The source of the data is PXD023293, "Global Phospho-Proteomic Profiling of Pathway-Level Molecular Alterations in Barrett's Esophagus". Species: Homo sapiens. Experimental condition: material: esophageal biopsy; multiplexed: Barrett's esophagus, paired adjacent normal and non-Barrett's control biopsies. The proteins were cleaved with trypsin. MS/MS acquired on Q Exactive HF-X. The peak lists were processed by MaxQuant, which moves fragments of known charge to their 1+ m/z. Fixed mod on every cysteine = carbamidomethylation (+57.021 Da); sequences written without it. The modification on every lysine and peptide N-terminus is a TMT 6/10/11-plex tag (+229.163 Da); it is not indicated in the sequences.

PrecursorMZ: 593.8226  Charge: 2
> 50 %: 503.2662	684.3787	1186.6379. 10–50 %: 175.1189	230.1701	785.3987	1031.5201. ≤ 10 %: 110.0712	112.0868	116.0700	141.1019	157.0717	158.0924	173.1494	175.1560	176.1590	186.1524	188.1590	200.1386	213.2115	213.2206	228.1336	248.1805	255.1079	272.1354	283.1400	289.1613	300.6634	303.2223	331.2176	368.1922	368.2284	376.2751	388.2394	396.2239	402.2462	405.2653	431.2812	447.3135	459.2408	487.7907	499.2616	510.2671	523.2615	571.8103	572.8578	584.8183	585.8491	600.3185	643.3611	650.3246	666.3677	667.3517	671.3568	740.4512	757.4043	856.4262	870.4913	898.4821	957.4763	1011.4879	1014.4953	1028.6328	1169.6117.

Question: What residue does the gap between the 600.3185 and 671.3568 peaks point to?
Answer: Taking the difference yields 71.0383, in agreement with alanine (A), residue mass 71.0371.

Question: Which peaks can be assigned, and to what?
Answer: 112.09 is immonium R-NH3, 158.09 is y1-NH3, 175.12 is y1, 200.14 is int. NL-CO, 228.13 is int. NL, 230.17 is intact tag, 272.14 is y2-NH3, 283.14 is int. PAN, 289.16 is y2, 303.22 is a1, 331.22 is b1, 388.24 is b2, 396.22 is int. PANL, 402.25 is y3, 499.26 is y4-NH3, 503.27 is b3, 510.27 is int. PANLN, 584.82 is precursor-H2O²⁺, 600.32 is b4, 643.36 is a5, 667.35 is y6-NH3, 671.36 is b5, 684.38 is y6, 757.40 is a6, 785.40 is b6, 856.43 is y8, 870.49 is a7, 898.48 is b7, 1186.64 is precursor

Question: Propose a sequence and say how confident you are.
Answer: TGDPANLNR (very high)

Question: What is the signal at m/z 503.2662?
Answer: m/z 503.2662 is b3: the first 3 residues (TGD), charge 1+.

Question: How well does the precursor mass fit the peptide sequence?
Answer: That is an error of +0.1 ppm, since the calculated m/z is 593.8225.

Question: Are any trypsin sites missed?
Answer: Zero.

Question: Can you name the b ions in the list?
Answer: b1, b2, b3, b4, b5, b6 and b7.